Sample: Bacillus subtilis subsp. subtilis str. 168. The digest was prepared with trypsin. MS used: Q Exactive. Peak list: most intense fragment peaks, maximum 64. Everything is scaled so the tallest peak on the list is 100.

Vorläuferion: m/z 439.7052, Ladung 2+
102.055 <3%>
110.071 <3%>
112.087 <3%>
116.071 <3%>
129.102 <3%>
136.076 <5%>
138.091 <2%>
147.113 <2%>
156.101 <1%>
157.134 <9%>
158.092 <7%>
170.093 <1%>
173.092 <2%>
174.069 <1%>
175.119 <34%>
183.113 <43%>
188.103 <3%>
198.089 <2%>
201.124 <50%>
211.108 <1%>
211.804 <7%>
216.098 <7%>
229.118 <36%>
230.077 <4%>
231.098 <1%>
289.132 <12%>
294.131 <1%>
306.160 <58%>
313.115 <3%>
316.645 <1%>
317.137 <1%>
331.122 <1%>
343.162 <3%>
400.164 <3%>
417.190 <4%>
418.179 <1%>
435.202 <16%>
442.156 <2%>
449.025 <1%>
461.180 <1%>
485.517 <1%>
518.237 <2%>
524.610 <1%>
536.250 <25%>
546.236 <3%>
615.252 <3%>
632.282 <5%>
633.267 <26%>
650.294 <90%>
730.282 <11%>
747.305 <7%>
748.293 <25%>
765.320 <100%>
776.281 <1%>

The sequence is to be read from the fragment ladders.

A precursor at m/z 439.7052 with charge 2+ means a neutral mass of 877.396 Da.

Reading from the C-terminal end, the y series starts at water plus a proton (19.018):
y1 175.119: +156.101 = R
y2 306.160: +131.041 = M
y3 435.202: +129.042 = E
y4 536.250: +101.048 = T
y5 650.294: +114.044 = N
y6 765.320: +115.026 = D
Last y -> MH+ (whole peptide): 113.08 = L/I

The b-ion series, read from the N-terminus, with a start of 1.007 (one proton):
b2 229.118: +228.111 = perhaps D + L/I, or E + V, or M + P (order unknown)
b3 343.162: +114.044 = N

Record: peptide LDNTEMR, matched; mass 877.396 Da, calculated. The mass differences alone cannot distinguish L from I.

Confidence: 99%
Fragment ions:
  175.119 y1
  306.160 y2
  435.202 y3
  536.250 y4
  650.294 y5
  765.320 y6
  229.118 b2
  343.162 b3
  158.092 y1-NH3
  289.132 y2-NH3
  417.190 y3-H2O
  418.179 y3-NH3
  518.237 y4-H2O
  632.282 y5-H2O
  633.267 y5-NH3
  316.645 y5-H2O(2+)
  317.137 y5-NH3(2+)
  747.305 y6-H2O
  748.293 y6-NH3
  211.108 b2-H2O
  201.124 a2
  188.103 internal-NT-CO
  198.089 internal-NT-H2O
  216.098 internal-NT
  230.077 internal-DN
  231.098 internal-TE
  313.115 internal-DNT-H2O
  331.122 internal-DNT
  102.055 imm E
  112.087 imm R-NH3